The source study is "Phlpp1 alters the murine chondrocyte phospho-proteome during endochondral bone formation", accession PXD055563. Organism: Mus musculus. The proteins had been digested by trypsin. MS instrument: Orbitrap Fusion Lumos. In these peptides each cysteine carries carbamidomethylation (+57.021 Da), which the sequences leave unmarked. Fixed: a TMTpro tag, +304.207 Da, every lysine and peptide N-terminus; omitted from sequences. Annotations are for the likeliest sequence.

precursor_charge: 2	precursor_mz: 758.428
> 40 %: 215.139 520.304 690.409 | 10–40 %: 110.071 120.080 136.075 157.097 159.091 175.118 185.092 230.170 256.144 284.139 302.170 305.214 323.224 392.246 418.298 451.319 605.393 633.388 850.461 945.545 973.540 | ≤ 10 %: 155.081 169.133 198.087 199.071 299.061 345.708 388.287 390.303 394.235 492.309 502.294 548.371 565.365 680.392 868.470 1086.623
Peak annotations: y(2) +PV = 215.139, y(3) +S = 302.170, b(1) +S = 392.246, b(2) +Q = 520.304, b(3) +L = 633.388, b(4) +G = 690.409, b(6) +PW = 973.540, b(7) +L = 1086.623, b(2)-H2O = 502.294, a(2) = 492.309, a(3) = 605.393, a(6) = 945.545, internal GP = 155.081, internal SP-CO = 157.097, internal SP = 185.092, internal PW-CO = 256.144, internal PW = 284.139, W immonium = 159.091, tag ion = 305.214
ID: SQLGPWLQSPV (confidence 0.99)
Modified residues: only the fixed ones; Calculated monoisotopic mass: 1514.8418 Da; Intensity explained: 67%; Backbone bonds with an ion: 8 of 10; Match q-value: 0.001